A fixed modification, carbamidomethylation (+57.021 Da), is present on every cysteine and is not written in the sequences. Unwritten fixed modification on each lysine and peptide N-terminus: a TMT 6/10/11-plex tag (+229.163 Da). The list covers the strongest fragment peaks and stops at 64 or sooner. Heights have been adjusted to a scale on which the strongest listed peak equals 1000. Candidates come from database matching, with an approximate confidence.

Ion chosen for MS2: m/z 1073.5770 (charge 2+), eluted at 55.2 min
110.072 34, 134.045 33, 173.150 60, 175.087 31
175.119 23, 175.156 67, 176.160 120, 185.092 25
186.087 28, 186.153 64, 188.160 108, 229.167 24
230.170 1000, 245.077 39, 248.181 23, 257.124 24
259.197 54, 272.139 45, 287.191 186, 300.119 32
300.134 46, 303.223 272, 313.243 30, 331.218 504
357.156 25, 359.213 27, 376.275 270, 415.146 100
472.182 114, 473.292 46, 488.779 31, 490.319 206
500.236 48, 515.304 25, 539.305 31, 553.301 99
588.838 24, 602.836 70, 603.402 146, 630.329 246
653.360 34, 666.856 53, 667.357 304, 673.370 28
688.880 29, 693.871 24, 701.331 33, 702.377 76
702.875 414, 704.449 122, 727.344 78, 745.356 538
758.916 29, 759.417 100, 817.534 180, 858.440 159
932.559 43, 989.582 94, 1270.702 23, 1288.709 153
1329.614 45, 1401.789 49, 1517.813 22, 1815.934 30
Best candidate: TPSDDLPW[Oxidation]GDLTLNK
Probability correct: 0.50
Competing matches: TPSDDLP[Oxidation]WGDLTLNK - 0.25; none of these - 0.25
Peaks accounted for, assuming the first:
230.17: cleaved tag
745.36: b5
331.22: b1
303.22: a1
376.28: y1
630.33: b4
490.32: y2
817.53: y5
858.44: b6
1288.71: y9
603.40: y3
704.45: y4
472.18: internal PW[Oxidation]GD
415.15: internal PSDD
989.58: y7
727.34: b5-18
1401.79: y10
300.13: internal PW[Oxidation]
473.29: y2-17
272.14: internal PW[Oxidation]-28
1329.61: b10
932.56: y6
300.12: internal PSD
1815.93: y14
758.92: y11^2
357.16: internal PW[Oxidation]G
185.09: internal PS
515.30: b3
1270.70: y9-18

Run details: Sampled organism(s): Mus musculus. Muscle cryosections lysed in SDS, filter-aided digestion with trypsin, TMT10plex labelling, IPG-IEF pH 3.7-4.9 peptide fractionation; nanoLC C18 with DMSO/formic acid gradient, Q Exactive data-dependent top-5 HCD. The sample: strain: C57BL/6 background; material: tibialis anterior muscle; health: mixed: healthy and Duchenne muscular dystrophy models; time: 16 weeks of age; multiplexed genotypes: wild type, mdx, mdx52 (3 mice each); fraction: IEF fraction 11. Proteolysis was carried out with trypsin. Fragmentation was carried out by HCD, with Q Exactive as the instrument.